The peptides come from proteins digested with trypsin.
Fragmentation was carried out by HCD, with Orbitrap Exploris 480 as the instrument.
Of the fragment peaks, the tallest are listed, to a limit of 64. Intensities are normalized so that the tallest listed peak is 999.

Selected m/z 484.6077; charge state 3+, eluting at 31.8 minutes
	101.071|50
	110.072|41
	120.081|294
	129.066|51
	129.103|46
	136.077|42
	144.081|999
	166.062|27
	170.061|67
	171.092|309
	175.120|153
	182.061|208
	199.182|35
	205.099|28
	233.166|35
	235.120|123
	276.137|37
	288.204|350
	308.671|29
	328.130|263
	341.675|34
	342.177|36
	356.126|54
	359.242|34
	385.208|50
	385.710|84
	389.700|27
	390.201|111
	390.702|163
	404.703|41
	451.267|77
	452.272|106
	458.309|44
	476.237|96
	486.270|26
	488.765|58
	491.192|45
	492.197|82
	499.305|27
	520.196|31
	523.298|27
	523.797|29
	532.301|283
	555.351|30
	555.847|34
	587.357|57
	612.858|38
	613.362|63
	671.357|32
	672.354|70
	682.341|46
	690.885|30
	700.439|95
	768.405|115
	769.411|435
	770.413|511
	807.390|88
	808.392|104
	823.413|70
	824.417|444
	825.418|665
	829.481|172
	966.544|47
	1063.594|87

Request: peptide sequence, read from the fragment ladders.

The precursor has m/z 484.6077 and charge 3+, which gives a neutral mass of 1450.801 Da.

y series from the C-terminal end, starting value H2O + H+ (19.018):
y1 175.120: +156.102 = R
y3 359.242: +184.122 = a mass that would fit A + L/I
y4 458.309: +99.067 = V
y5 587.357: +129.048 = E
y6 700.439: +113.082 = L/I
y7 829.481: +129.042 = E
y8 966.544: +137.063 = H
y9 1063.594: +97.050 = P
From the last y ion to the whole peptide (MH+): 388.21 = an unresolved gap

b series, N-terminal end first, starting from the mass of a proton (1.007):
b? 129.066: +128.059 = a mass that would fit Q, or A + G
b? 276.137: +147.071 = F
b? 486.270: +210.133 = a mass that would fit L/I + P

b 276.137 plus y 1063.594 differs from the neutral mass plus two protons by 113.08 = L/I

Result: [gap 128.059]FLPHELEV[gap 184.122]R, incomplete where a mass is shown. L stands for leucine or isoleucine, which have the same mass.

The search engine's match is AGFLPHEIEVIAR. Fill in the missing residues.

128.059: AG, 128.059 by calculation
184.122: IA, 184.121 by calculation
Calculated mass 1450.793 Da; observed 1450.801 Da.

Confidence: secure
Fragment ions: 101.071 = a(2); 110.072 = imm(H); 120.081 = imm(F); 129.066 = b(2); 175.120 = y(1); 276.137 = b(3); 359.242 = y(3); 458.309 = y(4); 486.270 = b(5); 523.298 = y(9)-H2O²⁺; 523.797 = y(9)-H2O²⁺ M+1; 532.301 = y(9)²⁺; 587.357 = y(5); 690.885 = y(12)²⁺; 700.439 = y(6); 829.481 = y(7); 966.544 = y(8); 1063.594 = y(9)